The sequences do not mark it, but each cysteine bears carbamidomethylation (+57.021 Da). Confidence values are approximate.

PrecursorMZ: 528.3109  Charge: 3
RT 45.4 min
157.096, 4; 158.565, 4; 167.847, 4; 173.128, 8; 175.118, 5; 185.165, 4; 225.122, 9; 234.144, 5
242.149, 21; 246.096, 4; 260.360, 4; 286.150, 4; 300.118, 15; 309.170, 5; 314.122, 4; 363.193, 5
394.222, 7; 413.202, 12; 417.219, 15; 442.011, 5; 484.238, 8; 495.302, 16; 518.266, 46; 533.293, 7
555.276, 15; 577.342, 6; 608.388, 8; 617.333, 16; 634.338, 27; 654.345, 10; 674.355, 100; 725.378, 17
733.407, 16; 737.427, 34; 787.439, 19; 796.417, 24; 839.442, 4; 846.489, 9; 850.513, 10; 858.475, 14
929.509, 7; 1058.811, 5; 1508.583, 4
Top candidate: ARPLGIEIVTADLSK
Match confidence: 99%
Formula: C70H123N19O22 | Calculated monoisotopic mass: 1581.9090 Da | Intensity explained: 23% | Bonds covered: 7 of 14 | Species: Mycolicibacterium smegmatis | Neutral mass: 1581.911 Da | Residues whose order the peaks leave open: A1-G5, A11-L13, S14-K15
What each peak is: [(234.144, "y2"), (495.302, "b5"), (533.293, "y5"), (608.388, "b6"), (634.338, "y6"), (733.407, "y7"), (737.427, "b7"), (846.489, "y8"), (850.513, "b8")]
Further peaks fit a co-eluting peptide: LQPSDLAALGVTNQR, charge 3, m/z 528.29; its peaks: y1 175.118, b2 242.149, y3 417.219, y4 518.266, y5 617.333, b6 654.345, y6 674.355, b7 725.378, y7 787.439, b8 796.417, y8 858.475, y9 929.509

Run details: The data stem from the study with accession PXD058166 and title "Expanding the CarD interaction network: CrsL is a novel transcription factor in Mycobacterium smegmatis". The biological material was derived from Mycolicibacterium smegmatis. Recorded for this sample: material: cells; genotype: wild type (untagged); time: stationary phase (24 h); medium: Middlebrook 7H9 with 0.2% glycerol and 0.05% Tween 80; extract: anti-FLAG immunoprecipitation eluate. The protease here was trypsin. How were the spectra acquired? On Orbitrap Fusion Lumos, using HCD.